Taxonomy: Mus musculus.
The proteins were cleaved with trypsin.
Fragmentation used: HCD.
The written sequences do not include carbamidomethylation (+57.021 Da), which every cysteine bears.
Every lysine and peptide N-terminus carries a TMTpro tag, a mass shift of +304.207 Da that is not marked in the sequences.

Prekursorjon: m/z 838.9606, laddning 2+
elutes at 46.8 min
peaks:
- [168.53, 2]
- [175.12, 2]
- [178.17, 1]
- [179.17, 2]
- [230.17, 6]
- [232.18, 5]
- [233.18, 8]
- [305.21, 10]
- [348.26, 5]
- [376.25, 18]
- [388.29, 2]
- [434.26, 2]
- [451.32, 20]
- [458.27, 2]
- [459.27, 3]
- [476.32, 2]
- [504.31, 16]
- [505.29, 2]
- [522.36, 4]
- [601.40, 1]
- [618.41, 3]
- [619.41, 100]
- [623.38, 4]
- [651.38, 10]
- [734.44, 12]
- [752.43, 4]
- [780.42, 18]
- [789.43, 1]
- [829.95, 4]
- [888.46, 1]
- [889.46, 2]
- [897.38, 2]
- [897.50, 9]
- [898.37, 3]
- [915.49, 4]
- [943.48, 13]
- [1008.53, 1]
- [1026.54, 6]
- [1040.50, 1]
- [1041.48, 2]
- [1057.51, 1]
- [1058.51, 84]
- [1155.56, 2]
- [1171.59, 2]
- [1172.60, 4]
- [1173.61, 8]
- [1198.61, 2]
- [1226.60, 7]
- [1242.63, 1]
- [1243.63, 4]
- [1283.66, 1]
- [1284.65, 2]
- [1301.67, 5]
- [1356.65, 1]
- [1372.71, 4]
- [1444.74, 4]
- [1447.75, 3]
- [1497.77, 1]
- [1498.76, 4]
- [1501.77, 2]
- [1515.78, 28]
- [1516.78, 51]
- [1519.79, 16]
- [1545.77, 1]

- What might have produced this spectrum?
  AQFEYDPAK, 0.99

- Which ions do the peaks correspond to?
  y3+ (619.41), b6+ (1058.51), y1+ (451.32), b4+ (780.42), b1+ (376.25), b2+ (504.31), b5+ (943.48), y4+ (734.44), b3+ (651.38), cleaved tag (305.21), y5+ (897.50), y7+ (1173.61), b8+ (1226.60), y6+ (1026.54), y8+ (1301.67), a1+ (348.26), a3+ (623.38), precursor-H2O++ (829.95), y2+ (522.36), a4+ (752.43), a5+ (915.49), a2+ (476.32), y8-NH3+ (1284.65), b6-NH3+ (1041.48), a8+ (1198.61), b7+ (1155.56), y8-H2O+ (1283.66), b6-H2O+ (1040.50), y6-H2O+ (1008.53), y3-H2O+ (601.40)

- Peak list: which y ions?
  y1, y2, y3, y4, y5, y6, y7 and y8.

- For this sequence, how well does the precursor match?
  The expected m/z is 838.9606, making the error 0.0 ppm.